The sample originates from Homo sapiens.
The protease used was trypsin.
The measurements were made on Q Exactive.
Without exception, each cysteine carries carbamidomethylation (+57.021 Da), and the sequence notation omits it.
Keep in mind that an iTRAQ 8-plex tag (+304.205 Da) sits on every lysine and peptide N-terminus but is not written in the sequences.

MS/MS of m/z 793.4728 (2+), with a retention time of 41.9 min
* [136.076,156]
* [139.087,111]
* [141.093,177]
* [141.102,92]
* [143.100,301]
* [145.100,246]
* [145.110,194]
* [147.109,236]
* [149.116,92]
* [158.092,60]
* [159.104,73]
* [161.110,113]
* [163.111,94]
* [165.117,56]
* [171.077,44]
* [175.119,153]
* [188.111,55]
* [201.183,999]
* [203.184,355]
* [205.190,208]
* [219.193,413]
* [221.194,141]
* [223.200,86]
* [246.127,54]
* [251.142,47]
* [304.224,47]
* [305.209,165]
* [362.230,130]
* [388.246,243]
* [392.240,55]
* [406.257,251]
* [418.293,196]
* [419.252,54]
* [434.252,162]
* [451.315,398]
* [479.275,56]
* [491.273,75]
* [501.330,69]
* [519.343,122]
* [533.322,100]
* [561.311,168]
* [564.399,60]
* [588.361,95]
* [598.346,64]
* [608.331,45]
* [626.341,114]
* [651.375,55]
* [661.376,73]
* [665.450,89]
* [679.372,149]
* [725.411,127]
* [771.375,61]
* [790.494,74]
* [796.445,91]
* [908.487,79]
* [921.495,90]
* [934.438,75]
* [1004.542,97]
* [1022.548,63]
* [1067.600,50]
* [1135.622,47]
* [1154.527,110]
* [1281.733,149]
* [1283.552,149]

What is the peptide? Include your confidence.
TICIETIK, 98%

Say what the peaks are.
  305.209 tag ion
  406.257 b1
  451.315 y1
  501.330 b2-H2O
  519.343 b2
  564.399 y2
  651.375 a3
  665.450 y3
  679.372 b3
  921.495 b5
  1004.542 b6-H2O
  1022.548 b6
  1067.600 y6
  1135.622 b7
Apparently also in the isolation window: SSFVAPLEK/2 at m/z 793.47, with b2 479.275, b3 626.341, b4 725.411, y4 790.494, b5 796.445